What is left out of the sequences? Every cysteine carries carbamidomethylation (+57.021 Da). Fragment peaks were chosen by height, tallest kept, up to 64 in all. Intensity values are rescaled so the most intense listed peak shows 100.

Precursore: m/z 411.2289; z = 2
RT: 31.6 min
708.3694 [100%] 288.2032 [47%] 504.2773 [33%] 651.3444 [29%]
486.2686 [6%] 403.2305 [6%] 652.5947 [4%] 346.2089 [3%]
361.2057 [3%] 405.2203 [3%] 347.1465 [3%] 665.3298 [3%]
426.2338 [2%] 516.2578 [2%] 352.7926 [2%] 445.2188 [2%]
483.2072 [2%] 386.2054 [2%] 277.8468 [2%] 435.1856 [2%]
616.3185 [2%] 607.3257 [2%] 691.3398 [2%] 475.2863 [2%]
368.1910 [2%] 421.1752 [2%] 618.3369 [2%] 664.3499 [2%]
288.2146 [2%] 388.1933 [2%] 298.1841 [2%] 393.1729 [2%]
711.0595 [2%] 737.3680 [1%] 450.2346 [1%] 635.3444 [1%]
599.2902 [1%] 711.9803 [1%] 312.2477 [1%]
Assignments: 288.2032: y2; 386.2054: y3-17; 403.2305: y3; 421.1752: internal GFTD; 486.2686: y4-18; 504.2773: y4; 651.3444: y5; 691.3398: y6-17; 708.3694: y6
Best hit: LGFTDIR (0.99)
Mods: none
Chemical formula: C37H60N10O11
Error: -1.3 ppm
Backbone bonds with an ion: 5 of 6
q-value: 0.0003
From protein: Chaperone protein dnaK (CCNA_01543, A0A0H3C6X4)
Residues: 170-176
Stretches of unproven order: I6-R7

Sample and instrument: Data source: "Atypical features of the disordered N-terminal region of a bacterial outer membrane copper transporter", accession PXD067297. Biological source: Caulobacter vibrioides NA1000. Conditions of this sample: strain: NA1000; medium: PYE. enzyme=trypsin. Mass spectrometer used: timsTOF Pro.